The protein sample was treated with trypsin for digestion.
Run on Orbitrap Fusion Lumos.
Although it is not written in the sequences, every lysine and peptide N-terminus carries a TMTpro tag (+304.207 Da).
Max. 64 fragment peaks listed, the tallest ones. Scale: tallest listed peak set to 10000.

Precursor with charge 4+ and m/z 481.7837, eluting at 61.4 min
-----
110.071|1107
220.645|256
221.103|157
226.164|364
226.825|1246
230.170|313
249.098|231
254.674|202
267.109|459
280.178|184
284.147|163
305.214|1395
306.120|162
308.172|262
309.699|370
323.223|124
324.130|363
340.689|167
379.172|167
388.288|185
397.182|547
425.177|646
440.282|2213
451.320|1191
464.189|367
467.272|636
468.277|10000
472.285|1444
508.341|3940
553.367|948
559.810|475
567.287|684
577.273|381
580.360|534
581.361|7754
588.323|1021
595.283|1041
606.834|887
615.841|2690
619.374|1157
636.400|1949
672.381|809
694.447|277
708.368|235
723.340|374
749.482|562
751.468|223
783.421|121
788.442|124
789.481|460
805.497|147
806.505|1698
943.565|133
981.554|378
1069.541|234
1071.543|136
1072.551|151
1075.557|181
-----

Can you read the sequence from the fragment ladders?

The precursor appears at m/z 481.7837 with charge 4+; its neutral mass is 1923.106 Da.

y series, C-terminal end first, starting from the mass of water plus a proton (19.018):
y1 451.320: +432.302 = K(+304.21)
y2 508.341: +57.021 = G
y3 636.400: +128.059 = Q
y4 749.482: +113.082 = L/I
y5 806.505: +57.023 = G
y6 943.565: +137.060 = H
Mass difference, last y ion to MH+: 980.55 = an open gap

b series read N-terminus first; origin at a proton (1.007):
b1 468.277: +467.270 = Y with the terminal +304.21
b2 581.361: +113.084 = L/I
b3 694.447: +113.086 = L/I
b4 751.468: +57.021 = G
b6 981.554: +230.086 = a gap (could be E + T, in either order)

Together the steps give YLLG[230.086]HGLQGK, with each open stretch written as its mass. Leu and Ile weigh the same, so both are written L.

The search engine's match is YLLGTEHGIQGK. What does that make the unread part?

- TE: calculated 230.090, observed 230.086
Its calculated mass is 1923.107 Da, and the precursor gives 1923.106.

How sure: 99%
What each peak is: 468.277: b_1; 581.361: b_2; 508.341: y_2; 615.841: y_9++; 440.282: a_1; 636.400: y_3; 806.505: y_5; 472.285: y_6++; 305.214: intact tag; 451.320: y_1; 619.374: y_3-NH3; 110.071: Imm-H; 588.323: b_8++; 553.367: a_2; 606.834: y_9-H2O++; 672.381: y_10++; 425.177: int GTEH; 749.482: y_4; 559.810: b_7++; 789.481: y_5-NH3; 267.109: int EH; 981.554: b_6; 226.164: y_1++; 324.130: int EHG; 694.447: b_3; 308.172: int HGI; 249.098: int EH-H2O; 751.468: b_4; 254.674: y_2++; 306.120: int EHG-H2O; 943.565: y_6